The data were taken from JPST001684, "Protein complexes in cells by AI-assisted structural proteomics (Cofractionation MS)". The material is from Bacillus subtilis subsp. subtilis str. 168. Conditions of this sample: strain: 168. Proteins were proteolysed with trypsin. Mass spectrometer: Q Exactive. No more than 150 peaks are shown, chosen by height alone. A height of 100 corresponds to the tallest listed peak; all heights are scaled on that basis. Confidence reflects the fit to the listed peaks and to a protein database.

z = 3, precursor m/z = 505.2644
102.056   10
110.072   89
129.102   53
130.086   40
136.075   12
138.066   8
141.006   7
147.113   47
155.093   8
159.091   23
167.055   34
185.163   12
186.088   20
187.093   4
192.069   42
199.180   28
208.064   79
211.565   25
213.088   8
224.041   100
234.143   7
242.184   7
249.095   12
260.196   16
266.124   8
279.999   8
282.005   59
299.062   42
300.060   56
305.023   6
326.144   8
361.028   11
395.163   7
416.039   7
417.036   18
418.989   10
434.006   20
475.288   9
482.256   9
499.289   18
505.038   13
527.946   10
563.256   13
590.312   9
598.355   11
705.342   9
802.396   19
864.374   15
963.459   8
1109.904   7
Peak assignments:
129.10 y1-H2O
147.11 y1
130.09 y1-NH3
802.40 y7
499.29 b4
598.36 b5
102.06 immonium E
590.31 y5
705.34 y6
475.29 y4
482.26 b4-NH3
234.14 y2
242.18 b2
Candidate: KLEQVNPDDLQSK (secure, 99%)
PTMs: none; Elemental formula: C64H108N18O24; Monoisotopic mass: 1512.7784 Da; Precursor mass error: -4.6 ppm; Explained intensity: 23%; Bonds covered: 9 of 12; From protein: Uncharacterized protein YaaN (yaaN, P37535); Observed mass: 1512.771 Da